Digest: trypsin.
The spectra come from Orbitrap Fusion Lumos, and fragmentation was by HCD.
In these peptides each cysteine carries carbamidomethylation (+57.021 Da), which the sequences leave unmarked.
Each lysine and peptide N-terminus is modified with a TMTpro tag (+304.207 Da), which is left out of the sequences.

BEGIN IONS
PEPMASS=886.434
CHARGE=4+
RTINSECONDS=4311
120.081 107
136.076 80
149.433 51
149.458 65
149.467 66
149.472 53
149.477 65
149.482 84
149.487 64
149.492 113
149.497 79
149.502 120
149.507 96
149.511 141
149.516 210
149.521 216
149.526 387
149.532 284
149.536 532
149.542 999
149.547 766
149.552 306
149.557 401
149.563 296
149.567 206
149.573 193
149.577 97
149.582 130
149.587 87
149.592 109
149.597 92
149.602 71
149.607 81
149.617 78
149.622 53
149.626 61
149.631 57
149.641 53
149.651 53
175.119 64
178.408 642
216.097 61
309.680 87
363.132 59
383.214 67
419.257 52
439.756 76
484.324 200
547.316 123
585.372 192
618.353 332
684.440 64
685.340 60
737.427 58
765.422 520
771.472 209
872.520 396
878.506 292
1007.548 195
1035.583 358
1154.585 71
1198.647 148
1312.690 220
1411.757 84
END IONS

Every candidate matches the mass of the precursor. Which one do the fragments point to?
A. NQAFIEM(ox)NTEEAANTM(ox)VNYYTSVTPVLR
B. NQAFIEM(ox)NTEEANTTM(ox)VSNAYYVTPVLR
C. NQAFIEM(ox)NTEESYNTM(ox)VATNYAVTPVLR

Candidate A: NQAFIEM(ox)NTEEAANTM(ox)VNYYTSVTPVLR. The b and y ions that match come to 17 for A, 11 for B and 11 for C.

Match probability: 99%
Annotation: 120.081 [Imm-F], 136.076 [Imm-Y], 175.119 [y(1)], 363.132 [internal M(ox)NT], 419.257 [b(1)], 484.324 [y(4)], 547.316 [b(2)], 585.372 [y(5)], 618.353 [b(3)], 684.440 [y(6)], 737.427 [a(4)], 765.422 [b(4)], 771.472 [y(7)], 872.520 [y(8)], 878.506 [b(5)], 1007.548 [b(6)], 1035.583 [y(9)], 1154.585 [b(7)], 1198.647 [y(10)], 1312.690 [y(11)], 1411.757 [y(12)]